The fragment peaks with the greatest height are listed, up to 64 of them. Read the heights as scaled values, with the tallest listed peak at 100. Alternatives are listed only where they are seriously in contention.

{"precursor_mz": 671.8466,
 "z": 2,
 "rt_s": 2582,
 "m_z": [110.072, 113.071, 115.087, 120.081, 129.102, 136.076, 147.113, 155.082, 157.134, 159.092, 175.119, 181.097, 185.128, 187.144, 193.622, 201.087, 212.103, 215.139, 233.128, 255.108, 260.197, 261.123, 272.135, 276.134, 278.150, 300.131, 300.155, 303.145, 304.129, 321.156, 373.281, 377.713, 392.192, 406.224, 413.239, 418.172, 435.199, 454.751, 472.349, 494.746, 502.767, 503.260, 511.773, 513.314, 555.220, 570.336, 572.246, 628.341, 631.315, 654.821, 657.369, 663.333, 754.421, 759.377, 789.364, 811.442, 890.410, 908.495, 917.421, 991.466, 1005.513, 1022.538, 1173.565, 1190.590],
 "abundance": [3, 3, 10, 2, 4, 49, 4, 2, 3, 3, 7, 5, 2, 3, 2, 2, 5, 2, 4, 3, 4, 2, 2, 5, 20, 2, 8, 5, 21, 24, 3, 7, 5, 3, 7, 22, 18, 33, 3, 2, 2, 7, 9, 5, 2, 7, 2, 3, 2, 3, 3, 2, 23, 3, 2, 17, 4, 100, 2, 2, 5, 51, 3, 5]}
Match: YR[+0.9840]NPGPSGPQLR - 0.99
Chemical formula: C58H91N19O18; Protein match: Syntaxin-12 (STX12, Q86Y82); Protein's organism: Homo sapiens; Observed mass: 1341.679 Da; Residues whose order the peaks leave open: Y1-R2, P9-L11
Assigned peaks:
175.12,y(1) +R
513.31,y(4) +PQL
570.34,y(5) +G
657.37,y(6) +S
754.42,y(7) +P
377.71,y(7)^2
811.44,y(8) +G
406.22,y(8)^2
908.50,y(9) +P
454.75,y(9)^2
1022.54,y(10) +N
511.77,y(10)^2
321.16,b(2) +YR[+0.9840]
435.20,b(3) +N
1005.51,y(10)-17
502.77,y(10)-18^2
503.26,y(10)-17^2
303.15,b(2)-18
304.13,b(2)-17
418.17,b(3)-17
572.25,b(5)-17
663.33,parent-17^2
155.08,internal PG
212.10,internal NP
272.14,internal R[+0.9840]N
136.08,immonium Y

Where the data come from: The material is from Homo sapiens. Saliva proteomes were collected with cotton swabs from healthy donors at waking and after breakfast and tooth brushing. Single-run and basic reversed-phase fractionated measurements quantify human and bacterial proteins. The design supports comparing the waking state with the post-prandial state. Sample conditions: material: saliva; clinical group: healthy; fraction: 8. Fragmentation = HCD.